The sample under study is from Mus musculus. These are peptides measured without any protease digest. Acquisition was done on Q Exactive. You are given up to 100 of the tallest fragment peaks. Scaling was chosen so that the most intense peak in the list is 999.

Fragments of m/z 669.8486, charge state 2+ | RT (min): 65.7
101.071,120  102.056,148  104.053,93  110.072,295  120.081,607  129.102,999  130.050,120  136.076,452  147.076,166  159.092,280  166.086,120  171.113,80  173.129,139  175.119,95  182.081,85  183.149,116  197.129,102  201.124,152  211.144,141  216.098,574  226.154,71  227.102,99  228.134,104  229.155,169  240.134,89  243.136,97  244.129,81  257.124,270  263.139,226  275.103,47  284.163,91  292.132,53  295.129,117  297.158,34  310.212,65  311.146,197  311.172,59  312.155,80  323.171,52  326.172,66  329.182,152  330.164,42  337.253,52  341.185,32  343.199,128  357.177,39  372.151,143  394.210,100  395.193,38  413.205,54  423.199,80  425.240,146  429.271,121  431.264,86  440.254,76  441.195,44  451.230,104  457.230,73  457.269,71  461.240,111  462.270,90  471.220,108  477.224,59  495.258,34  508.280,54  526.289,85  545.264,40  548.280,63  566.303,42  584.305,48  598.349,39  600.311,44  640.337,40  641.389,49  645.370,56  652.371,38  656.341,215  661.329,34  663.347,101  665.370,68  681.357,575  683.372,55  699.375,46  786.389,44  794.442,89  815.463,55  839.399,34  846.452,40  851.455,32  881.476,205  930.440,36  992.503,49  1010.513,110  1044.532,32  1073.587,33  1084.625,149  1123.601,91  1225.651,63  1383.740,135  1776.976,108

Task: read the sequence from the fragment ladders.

Precursor (2+) at m/z 669.8486: neutral mass 1337.683 Da.

Start at 19.018 (water plus a proton) and follow the y series from the C-terminus:
y2 257.124: +238.106 = a gap consistent with H + T
y3 372.151: +115.027 = D
y4 471.220: +99.069 = V
y5 584.305: +113.085 = L/I
y6 681.357: +97.052 = P
y7 794.442: +113.085 = L/I
y8 881.476: +87.034 = S
y9 1010.513: +129.037 = E
y10 1123.601: +113.088 = L/I
Delta mass, final y ion to intact peptide (MH+): 215.09 = a gap consistent with N + T, or Q + S

b ladder, starting at 1.007 for a proton, read from the N-terminus:
b2 216.098: +215.091 = a gap consistent with N + T, or Q + S
b3 329.182: +113.084 = L/I

That gives [215.091 Da]LESLPLVD[238.106 Da]; these steps do not settle the rest. Read L as L or I.

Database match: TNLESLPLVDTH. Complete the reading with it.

215.091 = TN (calculated 215.091)
238.106 = TH (calculated 238.107)
The peptide's calculated mass is 1337.683 Da.

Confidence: near certain
Fragment assignments: immonium E = 102.06, immonium H = 110.07, b2 = 216.10, y2 = 257.12, internal PLV = 310.21, b3-H2O = 311.17, b3-NH3 = 312.16, b3 = 329.18, internal LES = 330.16, y6++ = 341.19, internal NLE = 357.18, y3 = 372.15, internal PLVD = 425.24, b4-NH3 = 441.20, y4 = 471.22, internal PLVDT = 526.29, y5 = 584.31, b6-H2O = 640.34, y6-H2O = 663.35, y6 = 681.36, y7 = 794.44, b8-NH3 = 851.46, y8 = 881.48, y9-H2O = 992.50, y9 = 1010.51, y10 = 1123.60